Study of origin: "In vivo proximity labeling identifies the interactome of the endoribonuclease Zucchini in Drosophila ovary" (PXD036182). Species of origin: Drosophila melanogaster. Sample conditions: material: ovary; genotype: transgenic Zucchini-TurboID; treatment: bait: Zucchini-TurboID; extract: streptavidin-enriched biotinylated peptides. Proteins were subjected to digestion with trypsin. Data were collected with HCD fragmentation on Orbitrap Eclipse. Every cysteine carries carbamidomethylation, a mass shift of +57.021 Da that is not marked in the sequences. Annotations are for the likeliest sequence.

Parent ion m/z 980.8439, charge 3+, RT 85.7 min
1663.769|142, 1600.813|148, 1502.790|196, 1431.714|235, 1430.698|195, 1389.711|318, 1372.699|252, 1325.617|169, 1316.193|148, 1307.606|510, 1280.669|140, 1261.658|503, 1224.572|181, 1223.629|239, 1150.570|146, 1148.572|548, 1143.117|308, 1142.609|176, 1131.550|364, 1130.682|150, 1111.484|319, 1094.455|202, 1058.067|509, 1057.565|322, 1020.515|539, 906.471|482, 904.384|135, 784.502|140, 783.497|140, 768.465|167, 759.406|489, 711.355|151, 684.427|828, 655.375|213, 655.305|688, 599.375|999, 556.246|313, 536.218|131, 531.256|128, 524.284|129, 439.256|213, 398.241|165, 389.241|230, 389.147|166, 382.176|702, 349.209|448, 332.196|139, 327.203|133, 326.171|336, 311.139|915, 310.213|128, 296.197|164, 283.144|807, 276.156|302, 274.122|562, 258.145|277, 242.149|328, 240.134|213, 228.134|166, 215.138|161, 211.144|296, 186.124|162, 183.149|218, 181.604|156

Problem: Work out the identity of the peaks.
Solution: 276.16 = y2, 389.24 = y3, 599.38 = y5, 759.41 = y6, 906.47 = y7, 1020.52 = y8, 1148.57 = y9, 1261.66 = y10, 1389.71 = y11, 1502.79 = y12, 274.12 = b2, 1111.48 = b9, 1224.57 = b10, 1325.62 = b11, 258.15 = y2-H2O, 1131.55 = y9-NH3, 1372.70 = y11-NH3, 1094.46 = b9-NH3, 1307.61 = b11-H2O, 389.15 = CID internal, 536.22 = CIDF internal

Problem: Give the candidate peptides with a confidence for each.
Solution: ICIDFYNNALTIIQLQNFCPLLEK
Est. probability: 0.90
Alternative assignments: none